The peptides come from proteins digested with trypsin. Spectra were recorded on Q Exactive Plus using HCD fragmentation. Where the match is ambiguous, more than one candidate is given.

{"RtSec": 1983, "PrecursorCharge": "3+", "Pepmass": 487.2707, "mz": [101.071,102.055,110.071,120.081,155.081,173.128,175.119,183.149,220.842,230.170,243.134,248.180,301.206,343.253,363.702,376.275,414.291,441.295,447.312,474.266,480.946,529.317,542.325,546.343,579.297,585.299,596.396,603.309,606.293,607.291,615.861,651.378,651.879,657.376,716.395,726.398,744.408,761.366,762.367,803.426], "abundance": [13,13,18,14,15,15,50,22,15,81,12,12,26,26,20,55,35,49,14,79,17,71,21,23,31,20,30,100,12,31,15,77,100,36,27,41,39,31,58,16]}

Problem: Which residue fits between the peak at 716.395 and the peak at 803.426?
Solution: Gap of 87.031 observed, consistent with residue mass 87.032 for serine (S).

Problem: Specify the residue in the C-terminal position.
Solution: R, that is, arginine.

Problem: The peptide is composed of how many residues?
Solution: 11 residues in total.

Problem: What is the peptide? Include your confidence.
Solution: {"(+229.16)-AIDQSLEGLER": "99%"}

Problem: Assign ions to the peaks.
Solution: 101.071: immonium Q, 102.055: immonium E, 175.119: y(1), 230.170: tag ion, 301.206: b(1), 414.291: b(2), 474.266: y(4), 529.317: b(3), 585.299: y(5)-H2O, 603.309: y(5), 657.376: b(4), 716.395: y(6), 726.398: b(5)-H2O, 744.408: b(5), 803.426: y(7)

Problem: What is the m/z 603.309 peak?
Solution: At m/z 603.309: y(5), corresponding to the last 5 residues (EGLER), charge 1+.

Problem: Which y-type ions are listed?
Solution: y1, y4, y5, y6 and y7.

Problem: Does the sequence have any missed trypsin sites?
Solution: Zero.

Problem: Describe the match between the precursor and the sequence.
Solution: Expected m/z 487.2700; deviation +1.5 ppm.